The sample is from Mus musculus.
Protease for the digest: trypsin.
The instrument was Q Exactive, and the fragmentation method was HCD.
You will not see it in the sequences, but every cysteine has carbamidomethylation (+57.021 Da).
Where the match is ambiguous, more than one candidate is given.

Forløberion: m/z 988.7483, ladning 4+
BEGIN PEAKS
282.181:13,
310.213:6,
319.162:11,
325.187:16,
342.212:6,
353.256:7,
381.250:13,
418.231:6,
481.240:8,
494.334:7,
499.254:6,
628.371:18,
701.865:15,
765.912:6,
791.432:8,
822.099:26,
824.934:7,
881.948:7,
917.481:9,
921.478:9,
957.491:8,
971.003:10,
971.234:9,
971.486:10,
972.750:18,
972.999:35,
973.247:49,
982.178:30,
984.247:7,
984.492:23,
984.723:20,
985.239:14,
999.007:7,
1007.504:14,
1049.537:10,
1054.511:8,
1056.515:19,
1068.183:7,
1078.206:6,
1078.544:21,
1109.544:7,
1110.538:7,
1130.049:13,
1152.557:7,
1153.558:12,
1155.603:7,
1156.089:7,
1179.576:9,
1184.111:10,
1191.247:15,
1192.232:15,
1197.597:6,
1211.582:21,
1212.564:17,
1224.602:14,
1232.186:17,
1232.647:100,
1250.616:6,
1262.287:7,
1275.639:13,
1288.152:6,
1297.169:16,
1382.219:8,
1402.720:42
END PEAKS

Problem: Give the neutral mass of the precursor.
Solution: Using (m/z − 1.00728) × 4, the mass is 3950.964 Da.

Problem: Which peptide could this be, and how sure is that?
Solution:
1. APLVLEQGLRGTHM(+15.99)ENAYDFYKPNLASEYPLVDGK (prob. 99%)

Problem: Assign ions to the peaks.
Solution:
* 282.181 = b3
* 310.213 = internal PLV
* 319.162 = y3
* 325.187 = internal PNL
* 353.256 = a4
* 381.250 = b4
* 418.231 = y4
* 494.334 = b5
* 628.371 = y6
* 701.865 = y13^2+
* 765.912 = y14^2+
* 791.432 = y7
* 824.934 = b15^2+
* 881.948 = b16^2+
* 917.481 = b17^2+
* 972.750 = p-64^4+
* 972.999 = p-64^4+ 13C
* 973.247 = p-64^4+ 13C2
* 984.247 = p-18^4+
* 984.492 = p-17^4+
* 999.007 = b18^2+
* 1007.504 = y9
* 1054.511 = b28^3+
* 1056.515 = b19^2+
* 1078.544 = y10
* 1110.538 = y29^3+
* 1130.049 = b20^2+
* 1152.557 = y20^2+
* 1153.558 = y30^3+
* 1191.247 = y31^3+
* 1211.582 = b21^2+
* 1275.639 = b22^2+
* 1402.720 = y13